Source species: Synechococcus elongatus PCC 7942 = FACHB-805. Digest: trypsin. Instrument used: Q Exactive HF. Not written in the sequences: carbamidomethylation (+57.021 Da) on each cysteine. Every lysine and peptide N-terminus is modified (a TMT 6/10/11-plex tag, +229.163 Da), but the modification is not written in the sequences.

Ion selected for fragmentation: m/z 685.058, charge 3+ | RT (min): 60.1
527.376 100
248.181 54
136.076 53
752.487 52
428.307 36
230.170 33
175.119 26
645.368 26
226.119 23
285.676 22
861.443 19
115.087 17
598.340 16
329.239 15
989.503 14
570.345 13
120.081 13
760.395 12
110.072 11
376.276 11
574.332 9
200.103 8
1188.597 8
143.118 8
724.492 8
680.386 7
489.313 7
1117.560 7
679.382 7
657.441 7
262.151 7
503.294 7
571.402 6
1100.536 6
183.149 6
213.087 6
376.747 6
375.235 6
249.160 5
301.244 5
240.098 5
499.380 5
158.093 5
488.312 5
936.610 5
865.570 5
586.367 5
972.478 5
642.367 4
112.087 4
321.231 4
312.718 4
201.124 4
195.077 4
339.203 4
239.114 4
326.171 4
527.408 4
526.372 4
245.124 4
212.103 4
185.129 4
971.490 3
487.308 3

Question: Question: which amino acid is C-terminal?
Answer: That is arginine (R).

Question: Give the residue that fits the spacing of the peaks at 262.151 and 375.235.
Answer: Gap of 113.084 observed, consistent with residue mass 113.084 for leucine or isoleucine (L/I).

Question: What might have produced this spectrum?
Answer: VVVPQIAQQTDAAQLSR
Match confidence: 99%

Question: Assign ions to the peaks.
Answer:
y1 175.119
y2 262.151
y3 375.235
y4 503.294
y5 574.332
y6 645.368
y7 760.395
y8 861.443
y9 989.503
y10 1117.560
y11 1188.597
b1 329.239
b2 428.307
b3 527.376
b5 752.487
b6 865.570
b7 936.610
y1-NH3 158.093
y2-NH3 245.124
y9-H2O 971.490
y9-NH3 972.478
y10-NH3 1100.536
a1 301.244
a3 499.380
a5 724.492
p-NH3+++ 679.382
int IA 185.129
int AQ 200.103
int LS 201.124
int PQ 226.119
int PQI 339.203
Imm-R-NH3 112.087
tag ion 230.170

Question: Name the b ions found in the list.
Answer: b1, b2, b3, b5, b6 and b7.

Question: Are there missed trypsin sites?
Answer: Count: 0.